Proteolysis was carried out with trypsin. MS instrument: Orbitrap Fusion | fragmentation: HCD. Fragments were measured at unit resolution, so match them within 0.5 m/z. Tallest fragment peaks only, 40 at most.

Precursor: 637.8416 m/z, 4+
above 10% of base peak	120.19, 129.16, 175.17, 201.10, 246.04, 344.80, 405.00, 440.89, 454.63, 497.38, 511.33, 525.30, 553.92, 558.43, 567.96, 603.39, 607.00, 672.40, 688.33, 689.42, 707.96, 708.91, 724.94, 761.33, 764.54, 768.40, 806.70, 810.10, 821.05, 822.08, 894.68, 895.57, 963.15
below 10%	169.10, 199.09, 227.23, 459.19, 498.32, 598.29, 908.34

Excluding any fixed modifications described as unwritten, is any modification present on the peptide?
Modifications to report: none.

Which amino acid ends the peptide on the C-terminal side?
Arginine, R.

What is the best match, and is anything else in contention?
#1 MNLQHHFLIAMPALQDPIFRR (prob. 0.99)

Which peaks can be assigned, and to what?
120.19,imm(F)
175.17,y_1
246.04,b_2
344.80,y_5^2+
405.00,y_10^3+
454.63,b_7^2+
459.19,a_4
511.33,b_8^2+
558.43,y_9^2+
567.96,b_9^2+
603.39,b_10^2+
607.00,y_10^2+
672.40,y_11^2+
688.33,y_5
689.42,y_5 iso1
707.96,y_12^2+
761.33,b_6
764.54,y_13^2+
806.70,y_20^3+
821.05,y_14^2+
894.68,y_15^2+
908.34,b_7
963.15,y_16^2+

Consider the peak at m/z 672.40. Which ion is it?
Assignment for m/z 672.40: y_11^2+, i.e. the last 11 residues (MPALQDPIFRR), charge 2+.

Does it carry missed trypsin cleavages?
1 left uncut: after R20.

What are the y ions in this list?
y1, y5, y9, y10, y11, y12, y13, y14, y15, y16 and y20.